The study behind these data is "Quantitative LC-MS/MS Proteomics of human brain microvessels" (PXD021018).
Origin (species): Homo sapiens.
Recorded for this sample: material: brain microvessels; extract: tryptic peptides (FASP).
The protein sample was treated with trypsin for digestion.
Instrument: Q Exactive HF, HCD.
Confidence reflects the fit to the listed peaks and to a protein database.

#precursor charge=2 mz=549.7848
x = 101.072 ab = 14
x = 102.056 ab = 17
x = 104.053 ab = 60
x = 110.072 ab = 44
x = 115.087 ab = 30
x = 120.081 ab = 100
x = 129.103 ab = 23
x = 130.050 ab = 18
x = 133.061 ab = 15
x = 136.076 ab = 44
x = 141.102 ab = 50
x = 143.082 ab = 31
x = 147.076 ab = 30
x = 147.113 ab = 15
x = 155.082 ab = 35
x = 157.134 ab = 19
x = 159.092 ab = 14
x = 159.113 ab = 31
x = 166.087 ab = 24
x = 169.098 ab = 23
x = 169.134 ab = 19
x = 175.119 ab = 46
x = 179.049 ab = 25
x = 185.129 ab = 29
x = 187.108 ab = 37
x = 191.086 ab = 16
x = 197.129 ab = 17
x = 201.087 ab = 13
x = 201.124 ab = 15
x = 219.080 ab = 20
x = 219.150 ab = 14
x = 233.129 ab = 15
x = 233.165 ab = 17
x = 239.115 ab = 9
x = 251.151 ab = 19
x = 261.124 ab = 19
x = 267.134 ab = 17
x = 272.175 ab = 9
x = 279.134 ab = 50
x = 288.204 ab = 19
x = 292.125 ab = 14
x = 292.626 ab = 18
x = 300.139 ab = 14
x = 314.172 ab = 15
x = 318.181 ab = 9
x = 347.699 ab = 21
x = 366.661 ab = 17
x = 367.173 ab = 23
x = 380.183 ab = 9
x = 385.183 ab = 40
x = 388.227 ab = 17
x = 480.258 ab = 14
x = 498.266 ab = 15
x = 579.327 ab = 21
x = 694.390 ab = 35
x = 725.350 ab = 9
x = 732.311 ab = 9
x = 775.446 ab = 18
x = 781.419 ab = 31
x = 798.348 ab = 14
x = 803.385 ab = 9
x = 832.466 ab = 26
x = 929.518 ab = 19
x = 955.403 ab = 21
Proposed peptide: VSMSPVLHTQ [99%]
Modified residues: none
Molecular formula: C47H79N13O15S
Calculated monoisotopic mass: 1097.5539 Da
Explained intensity: 31%
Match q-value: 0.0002
Organism: Homo sapiens
Observed mass: 1097.555 Da
Peptide ends: one end was not made by the enzyme
Ion assignments:
101.072: imm Q
104.053: imm M
110.072: imm H
130.050: y1-NH3
147.076: y1
159.113: a2
169.098: b2-H2O
187.108: b2
300.139: b3-H2O
347.699: y6++
367.173: y3-H2O
385.183: y3
480.258: y4-H2O
498.266: y4
579.327: y5-H2O
694.390: y6
781.419: y7